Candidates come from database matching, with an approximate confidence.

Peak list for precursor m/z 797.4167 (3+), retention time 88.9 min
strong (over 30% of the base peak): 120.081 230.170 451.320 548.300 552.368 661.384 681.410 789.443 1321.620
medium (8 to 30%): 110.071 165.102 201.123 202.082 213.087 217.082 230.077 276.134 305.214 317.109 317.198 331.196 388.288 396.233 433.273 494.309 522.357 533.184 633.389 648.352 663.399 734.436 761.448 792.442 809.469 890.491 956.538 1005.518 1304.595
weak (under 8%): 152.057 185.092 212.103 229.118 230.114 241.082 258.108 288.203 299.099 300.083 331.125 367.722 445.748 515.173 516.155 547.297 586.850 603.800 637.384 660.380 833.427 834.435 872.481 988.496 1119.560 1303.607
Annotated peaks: 120.08 (immonium F), 201.12 (internal-DI-CO), 202.08 (internal-NS), 212.10 (internal-QT-H2O), 217.08 (internal-TD), 229.12 (internal-DI), 230.08 (internal-DN), 230.11 (internal-QT), 258.11 (internal-QE), 276.13 (internal-FQ), 299.10 (internal-DNS-H2O), 305.21 (tag ion), 317.11 (internal-DNS), 331.13 (internal-TDN), 396.23 (y4-H2O^2), 433.27 (b1), 451.32 (y1), 548.30 (b2), 552.37 (y2), 633.39 (a3), 661.38 (b3), 663.40 (y3-H2O), 681.41 (y3), 761.45 (a4), 789.44 (b4), 792.44 (y4-NH3), 809.47 (y4), 872.48 (b5-H2O), 890.49 (b5), 956.54 (y5), 988.50 (b6-NH3), 1005.52 (b6), 1119.56 (b7), 1303.61 (b9-H2O), 1304.60 (b9-NH3), 1321.62 (b9)
Candidate: (tmtpro)-QDIQTDNSDIFQETK(tmtpro)
Chance of being right: 99%
Could also be: nothing close
Bond coverage: 13 of 14
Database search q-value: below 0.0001
Protein match: Thyroid receptor-interacting protein 11 (TRIP11, Q15643)
Species: Homo sapiens
Measured neutral mass: 2389.228 Da
Order not shown by the fragments: S8-D9

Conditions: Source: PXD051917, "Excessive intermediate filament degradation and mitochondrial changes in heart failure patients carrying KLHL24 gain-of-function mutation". Organism of origin: Homo sapiens. Protease for the digest: trypsin. MS/MS on Orbitrap Exploris 480, fragmentation by HCD.